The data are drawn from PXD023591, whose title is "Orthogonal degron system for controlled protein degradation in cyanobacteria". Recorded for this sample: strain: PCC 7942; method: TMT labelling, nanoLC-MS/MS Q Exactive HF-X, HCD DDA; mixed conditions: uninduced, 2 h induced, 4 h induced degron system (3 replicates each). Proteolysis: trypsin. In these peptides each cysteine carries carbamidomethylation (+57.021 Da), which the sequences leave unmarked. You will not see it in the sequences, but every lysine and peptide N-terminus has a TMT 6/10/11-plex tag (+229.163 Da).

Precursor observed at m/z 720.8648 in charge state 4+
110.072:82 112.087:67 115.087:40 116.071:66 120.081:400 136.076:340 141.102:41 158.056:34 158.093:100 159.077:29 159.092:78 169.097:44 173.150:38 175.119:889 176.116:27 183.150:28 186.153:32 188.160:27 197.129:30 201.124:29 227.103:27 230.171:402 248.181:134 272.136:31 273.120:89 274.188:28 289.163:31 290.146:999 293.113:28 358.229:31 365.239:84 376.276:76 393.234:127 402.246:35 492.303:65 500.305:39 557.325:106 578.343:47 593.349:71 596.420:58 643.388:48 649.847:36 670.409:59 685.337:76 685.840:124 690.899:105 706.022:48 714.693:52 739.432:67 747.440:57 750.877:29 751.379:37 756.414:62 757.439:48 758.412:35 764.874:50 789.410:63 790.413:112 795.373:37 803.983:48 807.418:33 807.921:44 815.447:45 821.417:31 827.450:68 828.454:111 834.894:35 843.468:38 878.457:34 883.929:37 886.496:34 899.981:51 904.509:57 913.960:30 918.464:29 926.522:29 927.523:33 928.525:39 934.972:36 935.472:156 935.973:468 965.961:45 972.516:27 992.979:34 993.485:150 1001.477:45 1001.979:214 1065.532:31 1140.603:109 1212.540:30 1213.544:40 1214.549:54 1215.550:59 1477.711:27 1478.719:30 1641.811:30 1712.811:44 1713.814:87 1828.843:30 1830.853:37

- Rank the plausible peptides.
  1) QAAGISFYEAGTWEPAEAEQLINR: 0.99

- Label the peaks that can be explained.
  * 112.087 = immonium R-NH3
* 120.081 = immonium F
* 136.076 = immonium Y
* 158.093 = y1-NH3
* 159.092 = immonium W
* 175.119 = y1
* 230.171 = whole tag
* 272.136 = y2-NH3
* 289.163 = y2
* 358.229 = b1
* 402.246 = y3
* 500.305 = b3
* 557.325 = b4
* 643.388 = y5
* 670.409 = b5
* 739.432 = b6-H2O
* 757.439 = b6
* 843.468 = y7
* 886.496 = b7-H2O
* 904.509 = b7
* 972.516 = y8
* 1140.603 = y10

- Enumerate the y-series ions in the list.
  y1, y2, y3, y5, y7, y8 and y10.

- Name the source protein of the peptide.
  Glucose-6-phosphate 1-dehydrogenase (zwf, P29686), residues 480 to 503.

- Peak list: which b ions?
  b1, b3, b4, b5, b6 and b7.